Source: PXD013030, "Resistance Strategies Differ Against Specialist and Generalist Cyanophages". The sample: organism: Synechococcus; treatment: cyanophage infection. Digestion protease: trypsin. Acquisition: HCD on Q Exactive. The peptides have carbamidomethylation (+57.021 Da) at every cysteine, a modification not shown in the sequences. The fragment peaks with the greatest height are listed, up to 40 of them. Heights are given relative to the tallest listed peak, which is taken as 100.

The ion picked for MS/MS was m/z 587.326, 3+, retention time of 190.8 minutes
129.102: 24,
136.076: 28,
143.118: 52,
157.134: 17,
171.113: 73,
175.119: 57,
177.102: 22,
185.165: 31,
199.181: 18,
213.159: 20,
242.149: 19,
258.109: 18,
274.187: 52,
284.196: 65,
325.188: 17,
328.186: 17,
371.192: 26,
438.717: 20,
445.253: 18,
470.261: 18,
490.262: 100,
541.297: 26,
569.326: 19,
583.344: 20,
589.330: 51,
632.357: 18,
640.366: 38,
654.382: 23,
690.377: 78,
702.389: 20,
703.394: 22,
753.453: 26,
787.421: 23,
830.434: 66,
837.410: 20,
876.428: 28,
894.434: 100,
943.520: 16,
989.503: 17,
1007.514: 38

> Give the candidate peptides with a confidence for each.
VALVEAGIIGM[Oxidation]TVSEVR, probability 0.99

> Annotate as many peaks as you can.
175.119 (y1) | 274.187 (y2) | 490.262 (y4) | 589.330 (y5) | 690.377 (y6) | 837.410 (y7) | 894.434 (y8) | 1007.514 (y9) | 171.113 (b2) | 284.196 (b3) | 583.344 (b6) | 640.366 (b7) | 753.453 (b8) | 830.434 (y8-CH4SO) | 876.428 (y8-H2O) | 438.717 (y8-H2O++) | 943.520 (y9-CH4SO) | 989.503 (y9-H2O) | 143.118 (a2) | 185.165 (LV-CO internal) | 213.159 (LV internal) | 242.149 (AGI internal) | 258.109 (EAG internal) | 371.192 (EAGI internal)